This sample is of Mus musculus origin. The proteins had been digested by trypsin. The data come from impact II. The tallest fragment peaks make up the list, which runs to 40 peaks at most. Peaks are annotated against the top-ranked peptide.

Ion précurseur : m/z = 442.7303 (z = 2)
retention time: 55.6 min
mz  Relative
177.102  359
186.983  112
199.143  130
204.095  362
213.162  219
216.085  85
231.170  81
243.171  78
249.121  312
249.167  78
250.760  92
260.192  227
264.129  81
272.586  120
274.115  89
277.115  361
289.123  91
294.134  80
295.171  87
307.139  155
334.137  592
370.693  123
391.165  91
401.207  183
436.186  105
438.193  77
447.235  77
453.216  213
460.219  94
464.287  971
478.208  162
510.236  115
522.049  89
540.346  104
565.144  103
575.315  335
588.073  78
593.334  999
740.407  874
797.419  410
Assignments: 260.192: y2+; 464.287: y4+; 593.334: y5+; 740.407: y6+; 797.419: y7+; 243.171: y2-NH3+; 575.315: y5-H2O+; 274.115: b3-H2O+
Matches:
#1 SGFEGFLK, firm
Elemental formula: C42H61N9O12 | Calculated mass: 883.4440 Da | Matched intensity: 44% | Bonds covered: 5 of 7 | Protein: Uricase (Uox, P25688) | Residues: 168-175 | Measured neutral mass: 883.446 Da | Specificity: one end was not made by the enzyme | Order not shown by the fragments: G5-F6, L7-K8